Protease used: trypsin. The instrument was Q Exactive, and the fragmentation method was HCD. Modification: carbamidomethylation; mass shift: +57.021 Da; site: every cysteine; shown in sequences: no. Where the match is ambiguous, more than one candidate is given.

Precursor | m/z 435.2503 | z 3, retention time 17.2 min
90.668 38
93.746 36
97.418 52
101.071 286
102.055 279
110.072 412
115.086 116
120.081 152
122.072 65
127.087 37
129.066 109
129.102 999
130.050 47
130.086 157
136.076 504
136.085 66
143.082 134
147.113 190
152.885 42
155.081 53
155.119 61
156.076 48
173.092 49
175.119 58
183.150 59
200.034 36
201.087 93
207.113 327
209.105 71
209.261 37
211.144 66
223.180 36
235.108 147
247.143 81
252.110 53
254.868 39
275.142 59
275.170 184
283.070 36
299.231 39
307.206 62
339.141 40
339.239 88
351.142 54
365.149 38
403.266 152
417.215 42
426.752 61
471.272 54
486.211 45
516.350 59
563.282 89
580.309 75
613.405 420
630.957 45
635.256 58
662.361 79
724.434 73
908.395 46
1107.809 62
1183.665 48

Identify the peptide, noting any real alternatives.
* KYAAEQPLKGAK (99%)

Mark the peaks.
101.071 = Q immonium, 102.055 = E immonium, 129.102 = y1-H2O, 130.086 = y1-NH3, 136.076 = Y immonium, 147.113 = y1, 275.142 = b2-NH3, 275.170 = y3, 307.206 = y6^2+, 339.239 = PLK internal, 403.266 = y4, 417.215 = b4-NH3, 426.752 = y8-H2O^2+, 471.272 = y9^2+, 516.350 = y5, 563.282 = b5, 613.405 = y6, 724.434 = y7-NH3

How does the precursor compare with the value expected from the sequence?
The calculated m/z equals 435.2505; accordingly, the error equals -0.4 ppm.

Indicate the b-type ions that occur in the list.
b5.

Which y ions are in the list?
y1, y3, y4, y5, y6 and y9.

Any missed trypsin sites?
Count: 2. Location: after K1 and K9.